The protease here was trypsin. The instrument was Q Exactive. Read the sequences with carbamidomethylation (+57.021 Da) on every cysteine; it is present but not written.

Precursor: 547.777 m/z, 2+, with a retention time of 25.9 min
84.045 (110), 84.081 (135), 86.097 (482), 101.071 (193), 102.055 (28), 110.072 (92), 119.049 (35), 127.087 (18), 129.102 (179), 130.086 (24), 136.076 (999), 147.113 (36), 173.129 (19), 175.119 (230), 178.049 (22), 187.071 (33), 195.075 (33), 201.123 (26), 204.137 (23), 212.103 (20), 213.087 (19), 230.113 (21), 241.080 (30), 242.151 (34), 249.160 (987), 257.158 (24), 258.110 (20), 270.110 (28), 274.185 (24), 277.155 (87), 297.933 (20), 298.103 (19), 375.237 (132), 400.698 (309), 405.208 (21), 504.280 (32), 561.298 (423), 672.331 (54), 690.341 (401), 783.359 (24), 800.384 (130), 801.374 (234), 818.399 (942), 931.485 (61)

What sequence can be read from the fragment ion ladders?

The 2+ precursor at m/z 547.777 corresponds to a neutral mass of 1093.539 Da.

In the y series, reading runs from the C-terminus and begins at water plus a proton (19.018):
y1 175.119: +156.101 = R
y2 274.185: +99.066 = V
y3 375.237: +101.052 = T
y4 504.280: +129.043 = E
y5 561.298: +57.018 = G
y6 690.341: +129.043 = E
y7 818.399: +128.058 = Q
y8 931.485: +113.086 = L/I
The last y ion falls 163.06 short of MH+, which corresponds to Y

Start at 1.007 (a proton) and follow the b series from the N-terminus:
b2 277.155: +276.148 = a gap that may be L/I + Y (this step gives no order)
b3 405.208: +128.053 = Q

So the match is YIQEGETVR, and its mass works out to 1093.540 Da. The steps do not tell L from I, so the letters chosen there are not shown by the ladders.

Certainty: confident, 99%
Peak identities: 175.119 y1+; 274.185 y2+; 375.237 y3+; 504.280 y4+; 561.298 y5+; 690.341 y6+; 818.399 y7+; 931.485 y8+; 277.155 b2+; 405.208 b3+; 257.158 y2-NH3+; 672.331 y6-H2O+; 800.384 y7-H2O+; 801.374 y7-NH3+; 400.698 y7-H2O++; 249.160 a2+; 173.129 int(TV-CO); 187.071 int(EG); 201.123 int(TV); 230.113 int(QE-CO); 242.151 int(IQ); 258.110 int(QE); 84.045 immonium E-H2O; 86.097 immonium L/I; 101.071 immonium Q; 102.055 immonium E; 136.076 immonium Y